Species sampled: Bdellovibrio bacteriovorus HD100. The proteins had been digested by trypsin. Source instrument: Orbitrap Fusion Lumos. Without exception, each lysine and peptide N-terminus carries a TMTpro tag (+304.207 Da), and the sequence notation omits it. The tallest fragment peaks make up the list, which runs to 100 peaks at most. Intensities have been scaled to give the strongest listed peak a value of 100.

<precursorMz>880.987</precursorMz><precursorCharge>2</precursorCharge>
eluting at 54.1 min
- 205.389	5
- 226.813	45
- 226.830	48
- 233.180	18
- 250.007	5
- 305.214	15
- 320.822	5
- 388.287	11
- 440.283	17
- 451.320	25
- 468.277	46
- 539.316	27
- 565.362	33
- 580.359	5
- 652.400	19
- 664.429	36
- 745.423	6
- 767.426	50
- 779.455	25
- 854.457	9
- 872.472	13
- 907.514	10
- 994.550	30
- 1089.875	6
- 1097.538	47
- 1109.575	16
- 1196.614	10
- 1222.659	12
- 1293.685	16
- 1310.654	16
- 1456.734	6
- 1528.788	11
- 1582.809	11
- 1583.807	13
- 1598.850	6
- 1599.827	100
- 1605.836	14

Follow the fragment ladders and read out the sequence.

The precursor sits at m/z 880.987 with charge 2+, so the neutral mass is 1759.959 Da.

y series, read from the C-terminus, beginning at water plus a proton (19.018):
y1 451.320: +432.302 = K(+304.21)
y2 565.362: +114.042 = N
y3 664.429: +99.067 = V
y4 779.455: +115.026 = D
y5 907.514: +128.059 = Q
y6 994.550: +87.036 = S
y7 1109.575: +115.025 = D
y8 1222.659: +113.084 = L/I
y9 1293.685: +71.026 = A
Step from the final y ion to the whole peptide (MH+): 467.28 = Y with the terminal +304.21

The b series goes from the N-terminus, and its starting value is a proton (1.007):
b1 468.277: +467.270 = Y with the terminal +304.21
b2 539.316: +71.039 = A
b3 652.400: +113.084 = L/I
b4 767.426: +115.026 = D
b5 854.457: +87.031 = S
b7 1097.538: +243.081 = a mass that would fit D + Q, or E + N, or G + W
b8 1196.614: +99.076 = V
b9 1310.654: +114.040 = N
Beyond the last b ion, up to the whole peptide (MH+, less water): 432.30 = K(+304.21)

The spectrum is assigned to YALDSQDVNK, calculated mass 1759.960 Da. Note that the steps do not separate L from I.

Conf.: near certain
Matched peaks: 451.320 -> y1 | 565.362 -> y2 | 664.429 -> y3 | 779.455 -> y4 | 907.514 -> y5 | 994.550 -> y6 | 1109.575 -> y7 | 1222.659 -> y8 | 1293.685 -> y9 | 468.277 -> b1 | 539.316 -> b2 | 652.400 -> b3 | 767.426 -> b4 | 854.457 -> b5 | 1097.538 -> b7 | 1196.614 -> b8 | 1310.654 -> b9 | 440.283 -> a1 | 872.472 -> precursor-NH3²⁺ | 305.214 -> tag ion